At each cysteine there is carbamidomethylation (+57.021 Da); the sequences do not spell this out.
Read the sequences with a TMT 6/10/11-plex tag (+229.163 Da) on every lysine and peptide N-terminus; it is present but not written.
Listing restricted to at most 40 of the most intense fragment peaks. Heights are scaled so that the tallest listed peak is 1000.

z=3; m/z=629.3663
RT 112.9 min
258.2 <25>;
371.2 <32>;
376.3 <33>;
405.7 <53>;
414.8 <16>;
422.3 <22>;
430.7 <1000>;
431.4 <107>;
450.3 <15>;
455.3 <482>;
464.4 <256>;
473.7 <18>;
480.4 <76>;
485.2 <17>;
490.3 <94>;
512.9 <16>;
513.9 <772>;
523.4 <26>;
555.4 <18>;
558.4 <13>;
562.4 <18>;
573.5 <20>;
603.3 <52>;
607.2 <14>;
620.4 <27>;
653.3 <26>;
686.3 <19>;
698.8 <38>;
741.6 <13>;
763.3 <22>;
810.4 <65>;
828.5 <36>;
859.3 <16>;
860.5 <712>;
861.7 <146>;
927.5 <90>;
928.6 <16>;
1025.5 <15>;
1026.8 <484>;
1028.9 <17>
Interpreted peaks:
ion	m/z
y1	376.3
b6-H2O^2	405.7
y5^2	430.7
b7-H2O^2	455.3
b7^2	464.4
y6^2	480.4
y2	490.3
b8^2	513.9
y3	603.3
b4-NH3	653.3
y4	763.3
b6-H2O	810.4
b6	828.5
y5	860.5
b7	927.5
b7 13C	928.6
b8	1026.8
Call: EITPASVVPCINK - very strong, 99%
Precursor error: +1.2 ppm; Share of listed intensity explained: 87%; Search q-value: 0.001; Protein's organism: Paratrimastix pyriformis; Neutral mass: 1885.077 Da; Cleavage: one end was not made by the enzyme

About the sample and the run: Organism(s): Paratrimastix pyriformis. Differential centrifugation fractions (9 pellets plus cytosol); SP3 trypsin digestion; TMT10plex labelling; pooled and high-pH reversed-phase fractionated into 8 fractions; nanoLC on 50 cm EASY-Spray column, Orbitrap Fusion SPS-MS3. Conditions of this sample: material: cells; tmt channels: differential centrifugation subcellular fractions (LOPIT). Enzymatic digestion was performed using trypsin. Mass spectrometer: Orbitrap Fusion. Fragmentation method: CID. Fragment masses are of low resolution, good to about 0.5 m/z.